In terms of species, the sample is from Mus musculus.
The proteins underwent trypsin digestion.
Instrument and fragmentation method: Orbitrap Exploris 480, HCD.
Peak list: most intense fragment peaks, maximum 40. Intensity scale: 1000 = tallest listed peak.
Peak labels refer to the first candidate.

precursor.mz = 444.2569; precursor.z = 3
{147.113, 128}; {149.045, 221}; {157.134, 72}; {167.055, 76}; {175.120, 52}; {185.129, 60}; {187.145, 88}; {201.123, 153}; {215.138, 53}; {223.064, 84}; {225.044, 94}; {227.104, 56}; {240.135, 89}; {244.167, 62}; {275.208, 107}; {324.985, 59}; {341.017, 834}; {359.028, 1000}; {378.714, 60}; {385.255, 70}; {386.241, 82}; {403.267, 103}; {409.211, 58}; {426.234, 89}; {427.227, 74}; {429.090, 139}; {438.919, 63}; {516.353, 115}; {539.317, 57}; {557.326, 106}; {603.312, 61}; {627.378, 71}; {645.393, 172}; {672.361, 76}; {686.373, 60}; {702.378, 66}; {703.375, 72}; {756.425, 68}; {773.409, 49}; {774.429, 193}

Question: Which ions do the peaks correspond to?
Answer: 147.113: y1 +K | 275.208: y2 +K | 403.267: y3 +Q | 516.353: y4 +I | 645.393: y5 +E | 774.429: y6 +E | 557.326: b5 | 686.373: b6 +E | 385.255: y3-H2O | 386.241: y3-NH3 | 627.378: y5-H2O | 756.425: y6-H2O | 378.714: y6-H2O 2+ | 227.104: b2-NH3 | 426.234: b4-H2O | 539.317: b5-H2O

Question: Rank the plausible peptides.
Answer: KDLSLEEIQKK
Match probability: 99%

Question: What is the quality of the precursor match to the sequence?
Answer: Calculated m/z: 444.2574; error: -1.1 ppm.

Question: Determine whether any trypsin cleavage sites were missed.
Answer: Yes, 2: after K1 and K10.

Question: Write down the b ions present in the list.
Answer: b5 and b6.

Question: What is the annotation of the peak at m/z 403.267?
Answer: m/z 403.267 = y3; the last 3 residues (QKK), charge 1+.